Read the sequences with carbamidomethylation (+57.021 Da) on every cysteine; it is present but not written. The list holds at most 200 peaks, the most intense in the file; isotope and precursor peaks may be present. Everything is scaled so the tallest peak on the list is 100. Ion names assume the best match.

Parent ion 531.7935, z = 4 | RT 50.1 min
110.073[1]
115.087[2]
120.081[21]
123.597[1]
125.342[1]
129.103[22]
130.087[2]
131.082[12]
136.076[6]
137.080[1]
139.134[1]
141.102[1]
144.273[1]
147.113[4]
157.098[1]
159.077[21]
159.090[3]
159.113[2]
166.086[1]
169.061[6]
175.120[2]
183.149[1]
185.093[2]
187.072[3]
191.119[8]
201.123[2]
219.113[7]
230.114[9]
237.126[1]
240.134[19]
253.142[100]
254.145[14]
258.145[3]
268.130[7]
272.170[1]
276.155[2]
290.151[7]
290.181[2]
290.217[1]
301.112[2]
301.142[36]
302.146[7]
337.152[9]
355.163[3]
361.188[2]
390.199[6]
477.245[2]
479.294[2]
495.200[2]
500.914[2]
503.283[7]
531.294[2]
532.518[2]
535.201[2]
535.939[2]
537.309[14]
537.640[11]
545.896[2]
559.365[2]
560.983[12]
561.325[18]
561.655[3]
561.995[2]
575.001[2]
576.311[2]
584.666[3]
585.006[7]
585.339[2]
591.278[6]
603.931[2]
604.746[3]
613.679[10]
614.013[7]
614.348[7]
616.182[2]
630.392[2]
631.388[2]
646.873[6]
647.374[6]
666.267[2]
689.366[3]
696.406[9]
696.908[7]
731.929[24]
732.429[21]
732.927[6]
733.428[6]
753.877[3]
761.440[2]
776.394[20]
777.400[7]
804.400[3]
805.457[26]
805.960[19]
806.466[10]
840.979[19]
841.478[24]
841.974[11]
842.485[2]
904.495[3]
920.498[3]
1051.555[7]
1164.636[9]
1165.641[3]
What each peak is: y1 +K (147.113), y2 +E (276.155), y3 +N (390.199), y4 +I (503.283), y5 +W (689.366), y6 +S (776.394), y7 +K (904.495), y8 +F (1051.555), y9 +L (1164.636), y10 2+ +K (646.873), y11 2+ +V (696.406), y12 2+ +A (731.929), y13 2+ +F (805.457), y14 2+ +A (840.979), y14 3+ (560.983), y15 3+ +A (584.666), y16 3+ +S (613.679), b2 +EG (187.072), b11 2+ (537.309), y1-H2O (129.103), y1-NH3 (130.087), b2-H2O (169.061), b3-H2O (268.130), b4-H2O (355.163), a2 (159.077), a3 (258.145), int(GV) (157.098), int(AF-CO) (191.119), int(AF) (219.113), int(SAA) (230.114), int(AAF) (290.151), int(AAFA) (361.188), immonium F (120.081), immonium W (159.090), y16 3+ 13C (614.013), y16 3+ 13C2 (614.348), y10 2+ 13C (647.374), y11 2+ 13C (696.908), y12 2+ 13C (732.429), y12 2+ 13C2 (732.927), y12 2+ 13C3 (733.428), y6 13C (777.400), y13 2+ 13C (805.960), y13 2+ 13C2 (806.466), y14 2+ 13C (841.478), y14 2+ 13C2 (841.974), y9 13C (1165.641)
Assignment: EGVSAAFAVKLFKSWINEK [confident]
Monoisotopic mass: 2123.1415 Da; Precursor error: +1.6 ppm; Matched intensity: 57%; Backbone bonds with an ion: 17 of 18; Protein: eIF5-mimic protein 2 (BZW1, Q7L1Q6); Organism: Homo sapiens; Order not shown by the fragments: E1-G2

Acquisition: Biological source: Homo sapiens. The protease here was trypsin. Spectra were acquired by HCD fragmentation.